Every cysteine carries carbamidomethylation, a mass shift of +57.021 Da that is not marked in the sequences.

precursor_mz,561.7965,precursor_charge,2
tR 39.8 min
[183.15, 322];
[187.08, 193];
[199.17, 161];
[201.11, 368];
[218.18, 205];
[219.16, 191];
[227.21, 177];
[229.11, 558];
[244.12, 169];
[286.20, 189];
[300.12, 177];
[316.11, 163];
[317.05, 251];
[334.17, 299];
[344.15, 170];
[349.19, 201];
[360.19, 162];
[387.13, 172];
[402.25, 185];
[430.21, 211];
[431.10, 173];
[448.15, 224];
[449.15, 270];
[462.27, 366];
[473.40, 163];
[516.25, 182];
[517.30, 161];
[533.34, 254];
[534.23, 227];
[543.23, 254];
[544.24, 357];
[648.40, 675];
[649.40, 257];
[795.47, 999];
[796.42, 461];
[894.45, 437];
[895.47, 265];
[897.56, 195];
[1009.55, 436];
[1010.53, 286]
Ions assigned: 218.18 [y2], 349.19 [y3], 462.27 [y4], 648.40 [y6], 795.47 [y7], 894.45 [y8], 1009.55 [y9], 229.11 [b2], 201.11 [a2], 300.12 [a3], 649.40 [y6 isotope], 796.42 [y7 isotope], 895.47 [y8 isotope], 1010.53 [y9 isotope]
Top candidate: LDVFADLMAK
Est. probability: 0.98
Also possible: -
Modifications: none | Theoretical neutral mass: 1121.5791 Da | Mass error: -0.6 ppm | Matched intensity: 51% | Measured neutral mass: 1121.578 Da

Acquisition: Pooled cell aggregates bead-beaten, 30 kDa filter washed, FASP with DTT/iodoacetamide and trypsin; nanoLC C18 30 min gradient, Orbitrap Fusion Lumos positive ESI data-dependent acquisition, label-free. Conditions of this sample: organism: enrichment culture (Acetobacterium wieringae and Comamonas sp.); material: cells; medium: H2/bicarbonate minimal medium; treatment: isoprene; time: 10 days. The peptides result from digestion with trypsin. Tandem mass spectra were obtained on Orbitrap Fusion Lumos by means of HCD fragmentation. Fragments were measured at unit resolution, so match them within 0.5 m/z.